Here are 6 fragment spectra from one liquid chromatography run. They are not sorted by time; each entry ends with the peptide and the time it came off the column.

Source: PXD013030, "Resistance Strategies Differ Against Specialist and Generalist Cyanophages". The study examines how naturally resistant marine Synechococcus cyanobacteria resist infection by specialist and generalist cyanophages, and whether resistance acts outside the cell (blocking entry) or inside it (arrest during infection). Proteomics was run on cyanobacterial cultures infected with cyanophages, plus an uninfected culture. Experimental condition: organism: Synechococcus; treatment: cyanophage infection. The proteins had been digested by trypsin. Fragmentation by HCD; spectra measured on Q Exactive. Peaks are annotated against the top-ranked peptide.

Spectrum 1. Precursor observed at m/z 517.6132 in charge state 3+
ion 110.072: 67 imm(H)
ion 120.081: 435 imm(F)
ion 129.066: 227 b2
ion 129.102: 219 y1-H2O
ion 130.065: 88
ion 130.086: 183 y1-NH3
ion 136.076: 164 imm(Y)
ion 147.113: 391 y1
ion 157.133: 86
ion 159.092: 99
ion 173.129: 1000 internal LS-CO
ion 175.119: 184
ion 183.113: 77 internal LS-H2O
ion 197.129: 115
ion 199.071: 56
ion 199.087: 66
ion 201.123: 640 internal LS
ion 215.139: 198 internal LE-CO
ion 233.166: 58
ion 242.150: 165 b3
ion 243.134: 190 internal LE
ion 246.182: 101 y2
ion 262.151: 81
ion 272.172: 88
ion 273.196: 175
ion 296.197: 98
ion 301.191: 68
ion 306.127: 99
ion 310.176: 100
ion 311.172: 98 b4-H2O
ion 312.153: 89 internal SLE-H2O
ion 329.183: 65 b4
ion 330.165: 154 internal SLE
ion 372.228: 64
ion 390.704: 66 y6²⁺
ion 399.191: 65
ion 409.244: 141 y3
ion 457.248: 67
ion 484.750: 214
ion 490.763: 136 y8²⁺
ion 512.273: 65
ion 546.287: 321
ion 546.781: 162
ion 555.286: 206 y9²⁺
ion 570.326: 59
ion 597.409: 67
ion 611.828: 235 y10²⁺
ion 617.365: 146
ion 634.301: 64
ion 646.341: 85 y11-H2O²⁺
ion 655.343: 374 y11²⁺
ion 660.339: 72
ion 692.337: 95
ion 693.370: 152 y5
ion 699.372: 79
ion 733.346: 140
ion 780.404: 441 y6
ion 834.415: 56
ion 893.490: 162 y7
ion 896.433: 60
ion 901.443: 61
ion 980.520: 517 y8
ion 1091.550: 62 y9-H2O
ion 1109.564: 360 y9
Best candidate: GALSLESLSFHYVK (99%)
Recorded at 172.4 min

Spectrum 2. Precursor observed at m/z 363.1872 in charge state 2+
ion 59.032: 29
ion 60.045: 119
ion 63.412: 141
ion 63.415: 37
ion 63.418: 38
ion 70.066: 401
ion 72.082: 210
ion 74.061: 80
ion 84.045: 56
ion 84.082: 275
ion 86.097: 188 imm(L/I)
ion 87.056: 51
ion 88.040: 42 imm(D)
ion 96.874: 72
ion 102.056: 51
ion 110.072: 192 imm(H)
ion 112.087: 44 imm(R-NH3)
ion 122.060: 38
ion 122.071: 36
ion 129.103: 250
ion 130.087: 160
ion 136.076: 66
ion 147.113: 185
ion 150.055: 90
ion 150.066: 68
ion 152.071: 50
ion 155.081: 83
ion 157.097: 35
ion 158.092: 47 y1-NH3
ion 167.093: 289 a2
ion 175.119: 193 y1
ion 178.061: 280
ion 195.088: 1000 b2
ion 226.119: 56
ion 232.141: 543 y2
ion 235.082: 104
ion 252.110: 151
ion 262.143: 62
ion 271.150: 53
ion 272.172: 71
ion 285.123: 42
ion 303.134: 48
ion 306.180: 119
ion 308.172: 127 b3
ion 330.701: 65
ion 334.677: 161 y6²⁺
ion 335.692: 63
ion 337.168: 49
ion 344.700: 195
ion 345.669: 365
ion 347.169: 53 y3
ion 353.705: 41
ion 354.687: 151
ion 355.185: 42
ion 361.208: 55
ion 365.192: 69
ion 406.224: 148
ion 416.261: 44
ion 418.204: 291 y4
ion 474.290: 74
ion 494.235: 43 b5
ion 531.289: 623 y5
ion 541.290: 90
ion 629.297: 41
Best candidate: GHLADGR (99%)
Recorded at 43.4 min

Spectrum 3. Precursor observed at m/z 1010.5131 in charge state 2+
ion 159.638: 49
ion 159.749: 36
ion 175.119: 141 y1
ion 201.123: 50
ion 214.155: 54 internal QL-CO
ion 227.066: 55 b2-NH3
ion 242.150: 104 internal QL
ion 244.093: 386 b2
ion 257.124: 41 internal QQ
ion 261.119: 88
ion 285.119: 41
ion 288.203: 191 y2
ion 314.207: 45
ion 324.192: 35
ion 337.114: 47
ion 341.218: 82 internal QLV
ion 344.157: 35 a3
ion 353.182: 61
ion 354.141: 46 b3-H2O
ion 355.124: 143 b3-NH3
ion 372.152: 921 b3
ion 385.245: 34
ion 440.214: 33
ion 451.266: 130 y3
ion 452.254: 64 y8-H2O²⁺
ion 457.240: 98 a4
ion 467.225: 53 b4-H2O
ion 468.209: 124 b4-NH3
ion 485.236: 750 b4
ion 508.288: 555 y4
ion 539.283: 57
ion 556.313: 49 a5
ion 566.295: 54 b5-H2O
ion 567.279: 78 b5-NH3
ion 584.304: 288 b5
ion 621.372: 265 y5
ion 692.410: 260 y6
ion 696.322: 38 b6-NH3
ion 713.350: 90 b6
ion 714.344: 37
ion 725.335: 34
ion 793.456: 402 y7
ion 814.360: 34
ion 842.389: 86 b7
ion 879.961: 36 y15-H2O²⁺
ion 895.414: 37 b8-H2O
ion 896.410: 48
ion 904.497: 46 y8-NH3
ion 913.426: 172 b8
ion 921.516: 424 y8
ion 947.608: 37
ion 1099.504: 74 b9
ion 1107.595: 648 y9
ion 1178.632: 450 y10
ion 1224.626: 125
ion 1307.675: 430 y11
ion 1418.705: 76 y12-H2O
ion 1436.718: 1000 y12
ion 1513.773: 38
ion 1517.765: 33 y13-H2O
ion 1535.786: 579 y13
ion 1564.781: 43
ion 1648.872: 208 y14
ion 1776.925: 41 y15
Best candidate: DQQLVEEAWQTALGYLR (99%)
Recorded at 228.2 min

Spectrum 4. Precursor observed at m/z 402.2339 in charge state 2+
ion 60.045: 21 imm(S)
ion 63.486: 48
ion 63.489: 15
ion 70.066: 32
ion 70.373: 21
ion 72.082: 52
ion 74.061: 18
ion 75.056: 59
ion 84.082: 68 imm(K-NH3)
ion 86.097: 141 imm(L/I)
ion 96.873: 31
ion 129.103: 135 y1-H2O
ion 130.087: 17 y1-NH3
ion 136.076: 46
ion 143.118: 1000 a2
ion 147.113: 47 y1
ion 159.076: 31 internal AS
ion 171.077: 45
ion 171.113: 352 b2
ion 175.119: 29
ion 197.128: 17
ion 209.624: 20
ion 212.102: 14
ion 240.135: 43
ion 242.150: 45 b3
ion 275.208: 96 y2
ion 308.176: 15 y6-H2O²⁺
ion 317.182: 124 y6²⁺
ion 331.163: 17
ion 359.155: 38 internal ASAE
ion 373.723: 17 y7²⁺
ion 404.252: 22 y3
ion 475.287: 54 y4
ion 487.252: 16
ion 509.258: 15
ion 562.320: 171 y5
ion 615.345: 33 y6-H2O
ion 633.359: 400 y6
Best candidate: GIASAEKK (99%)
Recorded at 43.6 min

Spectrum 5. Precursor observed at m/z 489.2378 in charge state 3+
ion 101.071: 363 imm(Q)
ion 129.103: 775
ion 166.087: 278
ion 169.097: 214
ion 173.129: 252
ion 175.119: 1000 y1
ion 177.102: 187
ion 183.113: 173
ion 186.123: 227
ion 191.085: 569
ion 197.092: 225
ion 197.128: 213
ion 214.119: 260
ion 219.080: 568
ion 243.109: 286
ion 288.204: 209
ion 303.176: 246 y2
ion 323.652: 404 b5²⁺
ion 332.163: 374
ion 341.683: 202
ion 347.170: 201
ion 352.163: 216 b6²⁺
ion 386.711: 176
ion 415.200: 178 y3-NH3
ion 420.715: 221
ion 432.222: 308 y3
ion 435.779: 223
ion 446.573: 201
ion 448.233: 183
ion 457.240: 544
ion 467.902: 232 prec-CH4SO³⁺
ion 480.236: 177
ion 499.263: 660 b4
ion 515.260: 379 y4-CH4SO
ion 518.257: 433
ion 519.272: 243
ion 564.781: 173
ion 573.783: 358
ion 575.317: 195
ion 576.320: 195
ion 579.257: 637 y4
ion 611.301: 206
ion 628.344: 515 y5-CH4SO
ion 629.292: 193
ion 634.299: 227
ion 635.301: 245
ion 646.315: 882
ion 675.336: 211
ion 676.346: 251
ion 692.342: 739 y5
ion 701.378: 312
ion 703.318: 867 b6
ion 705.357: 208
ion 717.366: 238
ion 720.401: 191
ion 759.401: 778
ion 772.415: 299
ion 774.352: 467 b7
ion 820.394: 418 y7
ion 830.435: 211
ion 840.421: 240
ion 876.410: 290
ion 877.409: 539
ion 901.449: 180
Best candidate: RLNDM(+15.99)GALM(+15.99)EQR (99%)
Further peaks fit a co-eluting peptide: M(+15.99)ALQEVDR/2 at m/z 489.24, with b2 219.080, b3 332.163, y4 518.257, y5 646.315, y6 759.401, y7 830.435
Recorded at 61.3 min

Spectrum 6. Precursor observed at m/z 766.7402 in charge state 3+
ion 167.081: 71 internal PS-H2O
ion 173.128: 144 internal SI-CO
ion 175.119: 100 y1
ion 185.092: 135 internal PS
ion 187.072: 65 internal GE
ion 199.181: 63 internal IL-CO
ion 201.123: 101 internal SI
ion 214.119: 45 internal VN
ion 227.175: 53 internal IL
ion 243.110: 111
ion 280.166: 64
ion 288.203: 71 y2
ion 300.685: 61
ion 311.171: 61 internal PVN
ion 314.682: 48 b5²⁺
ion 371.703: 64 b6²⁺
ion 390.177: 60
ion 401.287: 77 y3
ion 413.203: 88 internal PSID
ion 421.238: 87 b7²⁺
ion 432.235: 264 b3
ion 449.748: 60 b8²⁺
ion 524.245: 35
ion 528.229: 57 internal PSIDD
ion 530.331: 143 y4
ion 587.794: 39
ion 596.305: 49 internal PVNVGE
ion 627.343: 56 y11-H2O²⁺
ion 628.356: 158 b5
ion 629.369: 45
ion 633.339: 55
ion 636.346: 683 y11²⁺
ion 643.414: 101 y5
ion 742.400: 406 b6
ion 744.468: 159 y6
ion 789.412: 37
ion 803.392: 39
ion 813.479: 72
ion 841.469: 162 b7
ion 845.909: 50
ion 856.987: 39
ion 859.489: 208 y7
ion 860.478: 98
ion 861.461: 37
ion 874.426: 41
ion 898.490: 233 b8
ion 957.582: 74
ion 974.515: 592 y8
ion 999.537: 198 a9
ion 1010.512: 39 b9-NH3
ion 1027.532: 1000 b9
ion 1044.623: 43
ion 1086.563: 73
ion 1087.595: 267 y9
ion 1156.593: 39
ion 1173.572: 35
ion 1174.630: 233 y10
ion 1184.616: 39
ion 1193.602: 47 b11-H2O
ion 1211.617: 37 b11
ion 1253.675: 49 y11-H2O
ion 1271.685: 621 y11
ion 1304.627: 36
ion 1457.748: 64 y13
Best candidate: RFQPVNVGEPSIDDTIEILR (99%)
Recorded at 186.5 min